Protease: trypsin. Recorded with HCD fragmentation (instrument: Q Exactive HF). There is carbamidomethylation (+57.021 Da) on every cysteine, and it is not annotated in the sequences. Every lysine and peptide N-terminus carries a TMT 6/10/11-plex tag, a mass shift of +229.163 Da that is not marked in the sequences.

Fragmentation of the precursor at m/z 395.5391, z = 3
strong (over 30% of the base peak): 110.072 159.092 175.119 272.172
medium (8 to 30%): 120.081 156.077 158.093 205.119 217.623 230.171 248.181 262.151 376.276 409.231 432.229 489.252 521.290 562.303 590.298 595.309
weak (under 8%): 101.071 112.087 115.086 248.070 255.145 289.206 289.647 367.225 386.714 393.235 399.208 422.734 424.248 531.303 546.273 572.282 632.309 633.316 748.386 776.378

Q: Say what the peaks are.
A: 175.119 y1 +R, 272.172 y2 +P, 409.231 y3 +H, 205.119 y3 2+, 595.309 y4 +W, 432.229 b2 +SD, 489.252 b3 +G, 590.298 b4 +T, 776.378 b5 +W, 158.093 y1-NH3, 255.145 y2-NH3, 289.647 y4-NH3 2+, 289.206 a1, 562.303 a4, 748.386 a5, 110.072 imm. H, 112.087 imm. R-NH3, 159.092 imm. W, 230.171 intact tag

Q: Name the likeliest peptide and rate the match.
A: SDGTWHPR
Confidence in the match: 99%

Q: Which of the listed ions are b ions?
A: b2, b3, b4 and b5.

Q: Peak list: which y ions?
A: y1, y2, y3 and y4.